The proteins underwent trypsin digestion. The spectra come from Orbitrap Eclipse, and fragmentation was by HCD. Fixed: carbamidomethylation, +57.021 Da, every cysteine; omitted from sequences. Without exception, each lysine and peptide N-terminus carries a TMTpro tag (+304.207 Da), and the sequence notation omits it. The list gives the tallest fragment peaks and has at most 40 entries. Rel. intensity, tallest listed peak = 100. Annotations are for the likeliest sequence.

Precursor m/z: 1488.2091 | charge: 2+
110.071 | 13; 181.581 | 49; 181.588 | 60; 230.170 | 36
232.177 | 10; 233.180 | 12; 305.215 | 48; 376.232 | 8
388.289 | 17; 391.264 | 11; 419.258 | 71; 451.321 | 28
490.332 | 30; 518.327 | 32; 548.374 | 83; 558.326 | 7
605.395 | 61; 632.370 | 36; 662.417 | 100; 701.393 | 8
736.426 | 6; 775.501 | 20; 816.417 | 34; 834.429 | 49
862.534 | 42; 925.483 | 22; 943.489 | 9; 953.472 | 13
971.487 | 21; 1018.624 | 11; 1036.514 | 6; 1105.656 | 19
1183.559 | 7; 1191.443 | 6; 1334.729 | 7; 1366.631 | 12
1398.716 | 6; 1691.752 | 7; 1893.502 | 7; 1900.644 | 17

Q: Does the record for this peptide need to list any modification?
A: Yes (oxidation on M7 and phosphorylation on S9).

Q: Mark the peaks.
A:
662.417  y4
548.374  y2
419.258  b1
605.395  y3
834.429  b5
305.215  cleaved tag
862.534  y6
632.370  b3
816.417  b5-18
518.327  b2
490.332  a2
451.321  y1
971.487  b6
775.501  y5
1105.656  y9
110.071  imm(H)
953.472  b6-18
1018.624  y8
391.264  a1
943.489  a6
701.393  b4-18
1334.729  y11

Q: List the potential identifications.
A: NVNSDHM(+15.99)ES(+79.97)NINDSGVSLGGPK (very high, 99%)

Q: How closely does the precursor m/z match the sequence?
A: The deviation from the calculated m/z of 1488.2067 is +1.6 ppm.

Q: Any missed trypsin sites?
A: Missed sites: 0.

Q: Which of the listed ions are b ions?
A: b1, b2, b3, b5 and b6.

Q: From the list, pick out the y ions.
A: y1, y2, y3, y4, y5, y6, y8, y9 and y11.